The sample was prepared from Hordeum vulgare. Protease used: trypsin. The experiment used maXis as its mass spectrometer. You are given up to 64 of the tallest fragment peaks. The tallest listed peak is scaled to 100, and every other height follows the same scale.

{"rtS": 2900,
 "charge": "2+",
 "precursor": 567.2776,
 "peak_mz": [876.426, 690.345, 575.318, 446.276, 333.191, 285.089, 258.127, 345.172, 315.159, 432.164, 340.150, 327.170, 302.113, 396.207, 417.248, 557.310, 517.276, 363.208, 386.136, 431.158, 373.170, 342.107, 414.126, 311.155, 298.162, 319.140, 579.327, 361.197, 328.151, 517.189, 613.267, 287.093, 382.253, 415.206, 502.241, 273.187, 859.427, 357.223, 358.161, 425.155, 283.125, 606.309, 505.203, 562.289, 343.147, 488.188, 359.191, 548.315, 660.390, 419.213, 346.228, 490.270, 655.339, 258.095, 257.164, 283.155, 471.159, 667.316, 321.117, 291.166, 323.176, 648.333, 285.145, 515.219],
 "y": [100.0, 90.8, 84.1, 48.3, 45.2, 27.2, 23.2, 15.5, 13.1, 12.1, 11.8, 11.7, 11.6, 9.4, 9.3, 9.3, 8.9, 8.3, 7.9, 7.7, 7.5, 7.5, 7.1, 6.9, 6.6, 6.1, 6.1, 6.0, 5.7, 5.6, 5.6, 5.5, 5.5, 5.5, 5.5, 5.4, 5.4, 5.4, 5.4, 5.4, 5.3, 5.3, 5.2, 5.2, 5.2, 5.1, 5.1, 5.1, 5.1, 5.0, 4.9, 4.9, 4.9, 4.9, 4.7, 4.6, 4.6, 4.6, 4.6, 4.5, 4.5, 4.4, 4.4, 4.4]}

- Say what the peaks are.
  333.191 is y3 | 446.276 is y4 | 575.318 is y5 | 690.345 is y6 | 876.426 is y7 | 258.127 is b2 | 557.310 is y5-H2O | 340.150 is int DEI-H2O | 345.172 is int WW-CO | 358.161 is int DEI | 373.170 is int WW | 431.158 is int WDE

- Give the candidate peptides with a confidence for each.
  AWWDEISAR
Assignment confidence: 0.99

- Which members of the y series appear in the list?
  y3, y4, y5, y6 and y7.

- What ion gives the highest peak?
  That's y7 at m/z 876.426, in other words the last 7 residues (WDEISAR), charge 1+.